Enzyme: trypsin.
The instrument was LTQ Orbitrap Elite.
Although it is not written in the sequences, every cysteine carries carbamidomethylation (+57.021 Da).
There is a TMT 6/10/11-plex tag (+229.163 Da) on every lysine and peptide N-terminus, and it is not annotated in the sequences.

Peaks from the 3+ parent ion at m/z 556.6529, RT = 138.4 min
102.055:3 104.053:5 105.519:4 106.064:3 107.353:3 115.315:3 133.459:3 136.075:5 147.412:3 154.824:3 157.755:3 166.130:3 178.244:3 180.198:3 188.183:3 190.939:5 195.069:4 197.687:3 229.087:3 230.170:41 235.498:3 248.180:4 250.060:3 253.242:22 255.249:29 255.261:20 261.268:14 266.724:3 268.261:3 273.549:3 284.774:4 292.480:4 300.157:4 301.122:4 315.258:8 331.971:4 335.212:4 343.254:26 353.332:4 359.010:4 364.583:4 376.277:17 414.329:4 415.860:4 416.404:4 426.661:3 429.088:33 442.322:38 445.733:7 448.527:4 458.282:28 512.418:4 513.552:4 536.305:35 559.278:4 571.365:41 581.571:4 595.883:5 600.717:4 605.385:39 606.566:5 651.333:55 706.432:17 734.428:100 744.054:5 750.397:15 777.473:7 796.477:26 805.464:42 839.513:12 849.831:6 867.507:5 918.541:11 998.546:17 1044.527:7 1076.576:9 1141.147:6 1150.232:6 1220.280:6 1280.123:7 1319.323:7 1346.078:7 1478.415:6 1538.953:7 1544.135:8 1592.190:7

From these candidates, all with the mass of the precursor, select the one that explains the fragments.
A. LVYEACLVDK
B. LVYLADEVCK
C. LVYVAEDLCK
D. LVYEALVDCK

It's D: LVYEALVDCK.

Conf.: confident
Ion assignments:
102.055  immonium E
136.075  immonium Y
230.170  tag ion
315.258  a1
343.254  b1
376.277  y1
414.329  a2
442.322  b2
536.305  y2
605.385  b3
651.333  y3
706.432  a4
734.428  b4
750.397  y4
777.473  a5
805.464  b5
918.541  b6